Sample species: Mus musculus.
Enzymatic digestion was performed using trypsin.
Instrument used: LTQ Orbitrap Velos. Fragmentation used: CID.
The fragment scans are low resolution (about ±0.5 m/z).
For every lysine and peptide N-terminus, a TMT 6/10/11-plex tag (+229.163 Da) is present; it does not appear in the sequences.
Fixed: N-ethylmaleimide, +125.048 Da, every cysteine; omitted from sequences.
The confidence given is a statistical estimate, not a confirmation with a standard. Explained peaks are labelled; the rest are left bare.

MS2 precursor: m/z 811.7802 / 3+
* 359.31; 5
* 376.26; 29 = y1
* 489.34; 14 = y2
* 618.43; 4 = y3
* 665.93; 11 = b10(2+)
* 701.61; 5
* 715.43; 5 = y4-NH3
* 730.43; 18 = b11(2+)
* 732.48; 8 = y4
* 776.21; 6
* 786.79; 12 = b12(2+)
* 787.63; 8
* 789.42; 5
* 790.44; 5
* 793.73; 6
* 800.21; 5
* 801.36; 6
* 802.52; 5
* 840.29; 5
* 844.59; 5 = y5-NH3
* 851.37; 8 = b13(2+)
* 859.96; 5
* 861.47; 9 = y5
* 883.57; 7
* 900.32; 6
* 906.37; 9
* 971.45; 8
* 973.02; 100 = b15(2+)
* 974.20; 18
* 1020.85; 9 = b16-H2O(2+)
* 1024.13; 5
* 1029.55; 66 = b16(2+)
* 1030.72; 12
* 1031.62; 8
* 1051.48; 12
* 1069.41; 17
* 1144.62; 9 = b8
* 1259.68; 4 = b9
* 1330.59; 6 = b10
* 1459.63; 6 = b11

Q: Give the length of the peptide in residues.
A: Number of residues: 17.

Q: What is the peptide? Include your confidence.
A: {"EPVTLDFLDAELENEIK": "99%"}

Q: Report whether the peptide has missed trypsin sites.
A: The peptide contains none.

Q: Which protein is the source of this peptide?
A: Voltage-dependent calcium channel subunit alpha-2/delta-1 (Cacna2d1, O08532), residues 555 to 571.

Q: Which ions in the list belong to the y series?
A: y1, y2, y3, y4 and y5.